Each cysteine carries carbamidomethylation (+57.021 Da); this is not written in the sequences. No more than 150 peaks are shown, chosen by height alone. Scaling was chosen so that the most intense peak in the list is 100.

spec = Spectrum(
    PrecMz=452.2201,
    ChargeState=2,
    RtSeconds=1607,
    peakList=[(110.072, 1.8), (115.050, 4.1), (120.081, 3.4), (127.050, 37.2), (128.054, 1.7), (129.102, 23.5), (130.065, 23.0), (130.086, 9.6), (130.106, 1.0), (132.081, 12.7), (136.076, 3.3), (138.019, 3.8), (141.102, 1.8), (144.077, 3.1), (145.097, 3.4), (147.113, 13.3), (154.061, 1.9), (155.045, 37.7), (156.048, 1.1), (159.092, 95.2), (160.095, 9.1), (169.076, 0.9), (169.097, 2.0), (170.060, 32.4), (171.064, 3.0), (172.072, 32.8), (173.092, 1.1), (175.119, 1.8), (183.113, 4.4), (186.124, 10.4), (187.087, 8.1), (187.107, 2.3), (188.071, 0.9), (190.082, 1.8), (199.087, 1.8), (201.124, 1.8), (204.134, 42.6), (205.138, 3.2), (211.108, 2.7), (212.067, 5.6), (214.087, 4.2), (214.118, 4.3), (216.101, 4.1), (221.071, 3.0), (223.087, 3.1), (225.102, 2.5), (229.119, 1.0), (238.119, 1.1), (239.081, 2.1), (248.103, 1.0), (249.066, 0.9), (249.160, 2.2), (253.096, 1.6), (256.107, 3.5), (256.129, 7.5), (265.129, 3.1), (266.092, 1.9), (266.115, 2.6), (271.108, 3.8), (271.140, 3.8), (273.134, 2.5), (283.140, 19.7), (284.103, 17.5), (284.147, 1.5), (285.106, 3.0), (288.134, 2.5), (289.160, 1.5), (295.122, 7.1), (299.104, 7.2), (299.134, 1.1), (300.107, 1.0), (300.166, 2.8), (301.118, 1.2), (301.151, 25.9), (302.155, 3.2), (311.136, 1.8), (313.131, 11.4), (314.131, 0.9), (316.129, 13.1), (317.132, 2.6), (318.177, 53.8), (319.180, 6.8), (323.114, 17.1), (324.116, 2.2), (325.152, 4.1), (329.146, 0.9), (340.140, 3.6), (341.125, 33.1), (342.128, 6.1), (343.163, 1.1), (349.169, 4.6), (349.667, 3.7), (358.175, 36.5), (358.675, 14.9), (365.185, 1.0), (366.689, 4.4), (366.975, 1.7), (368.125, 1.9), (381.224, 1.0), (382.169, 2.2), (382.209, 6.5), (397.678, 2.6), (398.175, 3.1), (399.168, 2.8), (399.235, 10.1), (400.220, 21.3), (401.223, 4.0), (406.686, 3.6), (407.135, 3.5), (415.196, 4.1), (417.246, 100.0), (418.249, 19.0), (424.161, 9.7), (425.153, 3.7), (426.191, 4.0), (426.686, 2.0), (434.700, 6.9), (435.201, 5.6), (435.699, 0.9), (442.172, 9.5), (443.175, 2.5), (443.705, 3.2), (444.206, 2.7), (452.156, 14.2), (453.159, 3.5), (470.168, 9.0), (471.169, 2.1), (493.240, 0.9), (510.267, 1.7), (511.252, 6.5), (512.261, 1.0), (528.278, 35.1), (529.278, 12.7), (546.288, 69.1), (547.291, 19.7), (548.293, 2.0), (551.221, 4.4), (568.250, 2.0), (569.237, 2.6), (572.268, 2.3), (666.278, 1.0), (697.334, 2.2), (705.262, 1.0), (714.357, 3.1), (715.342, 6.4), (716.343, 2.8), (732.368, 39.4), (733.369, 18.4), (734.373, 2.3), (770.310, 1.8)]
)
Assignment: GNWEVNGK (confident)
Modified residues: none; Mass error: +1.1 ppm; Matched intensity: 68%; Bonds covered: 6 of 7; Observed mass: 902.426 Da
Fragment ions:
  417.246 y4
  159.092 imm(W)
  546.288 y5
  318.177 y3
  204.134 y2
  732.368 y6
  155.045 b2-NH3
  358.175 y6-NH3++
  528.278 y5-H2O
  341.125 b3-NH3
  172.072 b2
  301.151 y3-NH3
  129.102 y1-H2O
  400.220 y4-NH3
  547.291 y5 isotope
  418.249 y4 isotope
  733.369 y6 isotope
  358.675 y6-NH3++ isotope
  147.113 y1
  316.129 int. WE
  529.278 y5-H2O isotope
  186.124 y2-H2O
  399.235 y4-H2O
  130.086 y1-NH3
  160.095 imm(W) isotope
  470.168 b4-NH3
  319.180 y3 isotope
  715.342 y6-NH3
  342.128 b3-NH3 isotope
  366.689 y6++
  214.118 int. VN
  415.196 y7-NH3++
  325.152 int. EVN-H2O
  401.223 y4-NH3 isotope
  271.140 int. VNG
  340.140 b3-H2O
  205.138 y2 isotope
  443.705 p-NH3++
  302.155 y3-NH3 isotope
  144.077 a2
  714.357 y6-H2O
  300.166 y3-H2O
  716.343 y6-NH3 isotope
  211.108 int. EV-H2O
  444.206 p-NH3++ isotope
  569.237 b5-NH3
  317.132 int. WE isotope
  288.134 int. WE-CO
  734.373 y6 2nd isotope
  187.107 y2-NH3
  471.169 b4-NH3 isotope
  548.293 y5 2nd isotope
  568.250 b5-H2O
  154.061 b2-H2O
  201.124 int. EV-CO
  156.048 b2-NH3 isotope
  343.163 int. EVN
  229.119 int. EV
  130.106 y1-H2O isotope

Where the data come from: This sample is of Homo sapiens origin. The digesting enzyme was trypsin. Method used for fragmentation: HCD.